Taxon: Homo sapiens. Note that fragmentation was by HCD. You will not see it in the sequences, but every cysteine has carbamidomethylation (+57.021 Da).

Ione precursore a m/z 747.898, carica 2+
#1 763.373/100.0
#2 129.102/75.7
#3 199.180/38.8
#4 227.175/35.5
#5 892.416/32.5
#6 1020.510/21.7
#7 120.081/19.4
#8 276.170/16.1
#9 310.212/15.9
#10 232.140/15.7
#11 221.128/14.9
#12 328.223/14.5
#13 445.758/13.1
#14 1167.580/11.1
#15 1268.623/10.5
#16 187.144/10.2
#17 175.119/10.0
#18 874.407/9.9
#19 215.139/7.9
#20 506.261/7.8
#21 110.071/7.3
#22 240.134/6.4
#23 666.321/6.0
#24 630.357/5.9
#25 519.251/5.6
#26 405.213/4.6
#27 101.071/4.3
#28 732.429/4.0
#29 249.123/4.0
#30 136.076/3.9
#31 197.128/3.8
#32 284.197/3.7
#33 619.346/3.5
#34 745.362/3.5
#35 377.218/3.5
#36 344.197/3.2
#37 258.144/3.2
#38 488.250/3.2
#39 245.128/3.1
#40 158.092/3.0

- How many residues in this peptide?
  Peptide length = 13 residues.

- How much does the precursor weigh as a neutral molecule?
  It comes to 1493.781 Da, via (m/z − 1.00728) × 2.

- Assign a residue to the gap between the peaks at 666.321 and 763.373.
  A difference of 97.052 is observed; it matches proline (P), residue mass 97.053.

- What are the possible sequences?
  ILTFKEPFGTEGR
How sure: near certain, 99%

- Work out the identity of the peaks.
  imm F (120.08) | y_1-NH3 (158.09) | y_1 (175.12) | LT-CO internal (187.14) | LT-H2O internal (197.13) | a_2 (199.18) | LT internal (215.14) | TF-CO internal (221.13) | b_2 (227.18) | y_2 (232.14) | KE-H2O internal (240.13) | PF internal (245.13) | TF internal (249.12) | KE internal (258.14) | FK internal (276.17) | b_3-H2O (310.21) | b_3 (328.22) | TFK internal (377.22) | FKE internal (405.21) | TFKE internal (506.26) | y_5 (519.25) | y_6 (666.32) | b_6 (732.43) | y_7-H2O (745.36) | y_7 (763.37) | y_8-H2O (874.41) | y_8 (892.42) | y_9 (1020.51) | y_10 (1167.58) | y_11 (1268.62)

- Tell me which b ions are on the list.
  b2, b3 and b6.

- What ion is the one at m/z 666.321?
  Ion y_6 is the peak at m/z 666.321: the last 6 residues (FGTEGR), charge 1+.

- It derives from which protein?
  Glucose-6-phosphate 1-dehydrogenase (G6PD, P11413), residues 234 to 246.